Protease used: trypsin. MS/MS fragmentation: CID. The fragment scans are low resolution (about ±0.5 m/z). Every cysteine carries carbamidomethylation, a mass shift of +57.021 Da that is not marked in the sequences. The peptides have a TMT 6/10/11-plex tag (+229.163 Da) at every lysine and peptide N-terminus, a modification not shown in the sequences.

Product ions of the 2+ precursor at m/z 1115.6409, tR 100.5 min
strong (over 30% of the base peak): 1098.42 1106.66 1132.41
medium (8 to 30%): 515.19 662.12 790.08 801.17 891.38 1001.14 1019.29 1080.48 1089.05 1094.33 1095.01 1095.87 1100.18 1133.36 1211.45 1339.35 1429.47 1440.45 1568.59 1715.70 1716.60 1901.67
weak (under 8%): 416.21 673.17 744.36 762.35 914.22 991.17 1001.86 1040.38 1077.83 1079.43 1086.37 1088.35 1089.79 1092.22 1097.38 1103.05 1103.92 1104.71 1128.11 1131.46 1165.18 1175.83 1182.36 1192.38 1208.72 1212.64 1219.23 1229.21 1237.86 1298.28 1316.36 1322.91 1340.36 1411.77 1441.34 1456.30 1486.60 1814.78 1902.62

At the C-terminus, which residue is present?
Arginine, R.

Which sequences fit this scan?
VSVFQTQLPSLGAGLLQSR
Estimated probability: 99%

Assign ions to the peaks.
673.17: y6, 744.36: y7, 801.17: y8, 914.22: y9, 1098.42: y11, 1211.45: y12, 1339.35: y13, 1440.45: y14, 1568.59: y15, 1715.70: y16, 1814.78: y17, 1901.67: y18, 416.21: b2, 515.19: b3, 662.12: b4, 790.08: b5, 891.38: b6, 1019.29: b7, 1132.41: b8, 1316.36: b10, 1429.47: b11, 1486.60: b12, 1080.48: y11-H2O, 762.35: a5, 991.17: a7, 1001.14: y10 or b7-H2O, 1106.66: precursor-H2O++, 1133.36: b8 iso1, 1212.64: y12 iso1, 1340.36: y13 iso1, 1441.34: y14 iso1, 1716.60: y16 iso1, 1902.62: y18 iso1

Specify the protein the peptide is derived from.
SEC24 homolog B, COPII coat complex component (Sec24b, Q80ZX0), residues 791 to 809.

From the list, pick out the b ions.
b2, b3, b4, b5, b6, b7, b8, b10, b11 and b12.

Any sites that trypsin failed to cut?
It has none.